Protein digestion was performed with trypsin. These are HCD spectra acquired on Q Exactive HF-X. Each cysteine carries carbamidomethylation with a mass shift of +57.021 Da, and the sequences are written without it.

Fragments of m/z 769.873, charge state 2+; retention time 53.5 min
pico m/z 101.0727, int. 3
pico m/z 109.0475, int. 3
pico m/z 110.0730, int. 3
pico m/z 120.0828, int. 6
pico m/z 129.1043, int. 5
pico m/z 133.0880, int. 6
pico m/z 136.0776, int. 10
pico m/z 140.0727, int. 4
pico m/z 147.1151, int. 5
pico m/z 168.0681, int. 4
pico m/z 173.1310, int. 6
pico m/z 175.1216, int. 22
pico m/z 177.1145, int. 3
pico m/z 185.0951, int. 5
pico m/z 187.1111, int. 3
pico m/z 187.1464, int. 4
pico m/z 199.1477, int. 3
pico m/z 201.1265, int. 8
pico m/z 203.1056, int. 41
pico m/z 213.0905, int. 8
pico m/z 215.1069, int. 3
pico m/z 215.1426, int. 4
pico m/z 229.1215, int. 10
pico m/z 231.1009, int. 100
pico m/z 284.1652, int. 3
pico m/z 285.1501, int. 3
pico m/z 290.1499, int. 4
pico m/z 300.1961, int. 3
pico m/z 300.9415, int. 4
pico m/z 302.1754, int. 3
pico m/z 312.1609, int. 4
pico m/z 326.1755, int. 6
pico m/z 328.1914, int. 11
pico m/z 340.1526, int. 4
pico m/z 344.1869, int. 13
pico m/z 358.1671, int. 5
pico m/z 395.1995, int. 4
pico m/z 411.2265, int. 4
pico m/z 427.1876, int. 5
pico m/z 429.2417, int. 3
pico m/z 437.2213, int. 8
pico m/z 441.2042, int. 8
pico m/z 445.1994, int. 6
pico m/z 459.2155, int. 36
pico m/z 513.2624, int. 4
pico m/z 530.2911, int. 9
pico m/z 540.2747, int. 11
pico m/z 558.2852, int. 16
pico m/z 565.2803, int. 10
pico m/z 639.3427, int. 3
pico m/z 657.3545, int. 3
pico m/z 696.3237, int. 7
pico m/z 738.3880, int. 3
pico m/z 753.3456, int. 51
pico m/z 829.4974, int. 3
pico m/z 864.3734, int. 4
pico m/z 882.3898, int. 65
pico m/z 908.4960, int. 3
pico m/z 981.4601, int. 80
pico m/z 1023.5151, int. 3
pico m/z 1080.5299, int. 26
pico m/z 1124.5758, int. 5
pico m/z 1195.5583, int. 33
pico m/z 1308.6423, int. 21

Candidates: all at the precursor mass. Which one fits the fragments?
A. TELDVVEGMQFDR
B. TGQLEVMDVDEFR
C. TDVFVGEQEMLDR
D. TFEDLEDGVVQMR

Answer: A
b and y ions matched: 16 for A, 1 for B, 2 for C and 1 for D.

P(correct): 0.99
What each peak is:
m/z 231.1009: b2
m/z 981.4601: y8
m/z 882.3898: y7
m/z 753.3456: y6
m/z 203.1056: a2
m/z 459.2155: b4
m/z 1195.5583: y10
m/z 1080.5299: y9
m/z 175.1216: y1
m/z 1308.6423: y11
m/z 558.2852: b5
m/z 344.1869: b3
m/z 328.1914: internal-LDV
m/z 540.2747: b5-H2O
m/z 229.1215: internal-LD
m/z 565.2803: y4
m/z 530.2911: a5
m/z 441.2042: b4-H2O
m/z 201.1265: internal-LD-CO
m/z 437.2213: y3
m/z 213.0905: b2-H2O
m/z 696.3237: y5
m/z 326.1755: b3-H2O
m/z 120.0828: F immonium
m/z 358.1671: internal-ELD
m/z 340.1526: internal-ELD-H2O
m/z 864.3734: y7-H2O
m/z 290.1499: y2
m/z 187.1111: internal-DV-CO
m/z 215.1069: internal-DV
m/z 199.1477: internal-VV
m/z 657.3545: b6
m/z 639.3427: b6-H2O
m/z 101.0727: Q immonium